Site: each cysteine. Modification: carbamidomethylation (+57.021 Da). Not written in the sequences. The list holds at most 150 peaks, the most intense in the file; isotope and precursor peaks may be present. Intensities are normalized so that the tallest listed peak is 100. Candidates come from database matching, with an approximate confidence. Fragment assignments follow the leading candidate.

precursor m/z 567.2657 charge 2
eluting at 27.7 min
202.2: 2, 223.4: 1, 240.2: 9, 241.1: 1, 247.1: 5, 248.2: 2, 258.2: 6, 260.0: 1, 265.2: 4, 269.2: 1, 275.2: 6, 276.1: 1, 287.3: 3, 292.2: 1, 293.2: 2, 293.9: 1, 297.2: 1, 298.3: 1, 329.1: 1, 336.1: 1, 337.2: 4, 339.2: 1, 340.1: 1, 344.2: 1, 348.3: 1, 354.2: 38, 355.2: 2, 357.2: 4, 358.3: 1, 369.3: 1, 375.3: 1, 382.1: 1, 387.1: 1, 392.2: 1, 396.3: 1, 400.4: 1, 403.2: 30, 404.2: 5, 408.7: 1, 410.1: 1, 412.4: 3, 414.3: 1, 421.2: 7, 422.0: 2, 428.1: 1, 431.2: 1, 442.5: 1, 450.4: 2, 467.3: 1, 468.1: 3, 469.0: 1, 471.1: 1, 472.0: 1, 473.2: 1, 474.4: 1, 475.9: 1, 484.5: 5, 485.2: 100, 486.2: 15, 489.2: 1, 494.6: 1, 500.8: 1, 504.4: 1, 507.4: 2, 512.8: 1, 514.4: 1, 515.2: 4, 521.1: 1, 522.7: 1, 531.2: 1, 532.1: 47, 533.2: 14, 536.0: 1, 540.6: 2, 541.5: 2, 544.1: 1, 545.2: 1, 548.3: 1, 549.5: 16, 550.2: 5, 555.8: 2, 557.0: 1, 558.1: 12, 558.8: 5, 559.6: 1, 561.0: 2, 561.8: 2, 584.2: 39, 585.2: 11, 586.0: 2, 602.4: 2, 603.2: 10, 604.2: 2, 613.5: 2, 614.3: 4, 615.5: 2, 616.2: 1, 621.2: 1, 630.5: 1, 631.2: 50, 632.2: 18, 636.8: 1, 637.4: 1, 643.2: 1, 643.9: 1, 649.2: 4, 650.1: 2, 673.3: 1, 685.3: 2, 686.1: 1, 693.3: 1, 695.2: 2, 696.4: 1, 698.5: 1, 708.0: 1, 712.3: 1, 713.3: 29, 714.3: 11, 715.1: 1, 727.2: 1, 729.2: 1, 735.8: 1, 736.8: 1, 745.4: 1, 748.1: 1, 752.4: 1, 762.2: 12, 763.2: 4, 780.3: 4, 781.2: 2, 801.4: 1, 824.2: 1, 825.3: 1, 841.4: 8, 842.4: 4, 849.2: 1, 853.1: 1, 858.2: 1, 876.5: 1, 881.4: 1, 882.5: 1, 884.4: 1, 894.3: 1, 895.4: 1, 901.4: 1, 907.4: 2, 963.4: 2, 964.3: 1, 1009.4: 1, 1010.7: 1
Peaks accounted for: 240.2 y2 +SK[Label:13C(6)], 354.2 y3 +N, 485.2 y4 +M, 584.2 y5 +V, 713.3 y6 +E, 357.2 y6++, 841.4 y7 +Q, 421.2 b3 +EYQ, 550.2 b4 +E, 649.2 b5 +V, 780.3 b6 +M, 337.2 y3-NH3, 468.1 y4-NH3, 403.2 b3-H2O, 532.1 b4-H2O, 631.2 b5-H2O, 762.2 b6-H2O, 963.4 b8-H2O, 265.2 a2, 558.1 prec-H2O++, 355.2 y3 iso1, 469.0 y4-NH3 iso1, 486.2 y4 iso1, 585.2 y5 iso1, 650.1 b5 iso1, 714.3 y6 iso1, 781.2 b6 iso1, 842.4 y7 iso1
Possible sequences:
* EYQEVMNSK[Label:13C(6)] (0.99)
Mods: a heavy SILAC label on K9
Molecular formula: C41[13C]6H74N12O18S
Precursor mass error: +0.2 ppm
Explained intensity: 67%
Bonds covered: 6 of 8
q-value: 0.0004
Order not shown by the fragments: E1-Y2, S8-K9

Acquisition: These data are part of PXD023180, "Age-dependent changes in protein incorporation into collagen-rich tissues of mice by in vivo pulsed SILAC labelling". Taxon: Mus musculus. Bone/cartilage: DTT/IAA, 4 M GuHCl, trypsin; plasma and cryomilled skin: urea/SDS extraction, methanol/chloroform precipitation, trypsin; C18 SPE. Nano-LC (50 cm EASY-Spray, 60 min gradient) on Orbitrap Fusion Lumos or Q Exactive HF. The proteins were cleaved with trypsin. The experiment used CID for fragmentation. MS2 resolution: low (0.5 m/z tolerance).